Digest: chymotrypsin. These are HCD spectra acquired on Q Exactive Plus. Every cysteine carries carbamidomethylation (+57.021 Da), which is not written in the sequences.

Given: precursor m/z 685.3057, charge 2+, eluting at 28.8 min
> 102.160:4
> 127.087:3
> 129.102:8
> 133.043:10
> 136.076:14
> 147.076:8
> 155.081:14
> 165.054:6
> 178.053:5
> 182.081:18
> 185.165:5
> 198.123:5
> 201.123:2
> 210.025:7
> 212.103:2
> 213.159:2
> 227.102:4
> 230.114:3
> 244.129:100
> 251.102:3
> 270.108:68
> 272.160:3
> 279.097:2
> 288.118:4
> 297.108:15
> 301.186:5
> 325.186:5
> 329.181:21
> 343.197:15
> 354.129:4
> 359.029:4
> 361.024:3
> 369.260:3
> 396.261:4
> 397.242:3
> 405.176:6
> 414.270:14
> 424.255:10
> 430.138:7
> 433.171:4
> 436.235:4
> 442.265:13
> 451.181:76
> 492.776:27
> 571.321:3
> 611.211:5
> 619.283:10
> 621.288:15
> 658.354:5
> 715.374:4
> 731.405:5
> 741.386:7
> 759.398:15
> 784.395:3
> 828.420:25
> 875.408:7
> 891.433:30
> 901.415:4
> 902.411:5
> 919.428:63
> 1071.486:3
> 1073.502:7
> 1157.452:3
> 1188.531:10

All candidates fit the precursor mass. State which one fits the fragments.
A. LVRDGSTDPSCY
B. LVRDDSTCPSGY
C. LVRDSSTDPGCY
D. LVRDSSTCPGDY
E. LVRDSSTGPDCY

Answer: D
b and y ions matched to peaks: 5 for A, 5 for B, 9 for C, 14 for D and 9 for E.

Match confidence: firm
Annotated peaks:
mz,ion
451.18,y4
270.11,internal-PGD
919.43,b8
891.43,a8
182.08,y1
759.40,b7
297.11,y2
136.08,imm Y
1188.53,b11
133.04,imm C(cam)
1073.50,b10
741.39,b7-H2O
430.14,internal-CPGD
658.35,b6
185.17,a2
731.41,a7
611.21,y5
354.13,y3
433.17,y4-H2O
901.42,b8-H2O
571.32,b5
369.26,b3
1157.45,y10
279.10,y2-H2O
213.16,b2